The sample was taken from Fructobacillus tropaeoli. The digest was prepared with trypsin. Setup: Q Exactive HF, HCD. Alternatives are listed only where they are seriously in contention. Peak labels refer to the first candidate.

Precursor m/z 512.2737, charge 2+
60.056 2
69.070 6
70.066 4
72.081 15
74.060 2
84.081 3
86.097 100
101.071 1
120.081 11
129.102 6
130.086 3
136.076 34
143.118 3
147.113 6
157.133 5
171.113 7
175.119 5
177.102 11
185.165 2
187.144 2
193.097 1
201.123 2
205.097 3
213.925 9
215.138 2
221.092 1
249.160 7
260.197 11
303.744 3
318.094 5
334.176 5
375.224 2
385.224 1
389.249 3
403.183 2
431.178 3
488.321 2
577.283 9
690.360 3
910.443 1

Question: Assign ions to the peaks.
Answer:
147.11 y1+
260.20 y2+
375.22 y3+
577.28 y5+
690.36 y6+
171.11 b2+
334.18 b3+
129.10 y1-H2O+
130.09 y1-NH3+
143.12 a2+
193.10 internal-GY-CO
201.12 internal-IS
221.09 internal-GY
318.09 internal-SDD
431.18 internal-ISDD
84.08 immonium K-NH3
86.10 immonium L/I
136.08 immonium Y

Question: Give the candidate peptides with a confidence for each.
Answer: IGYISDDIK
Match confidence: 99%

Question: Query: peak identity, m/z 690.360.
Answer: m/z 690.360 corresponds to y6+, i.e. the last 6 residues (ISDDIK), charge 1+.

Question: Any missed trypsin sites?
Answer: None present.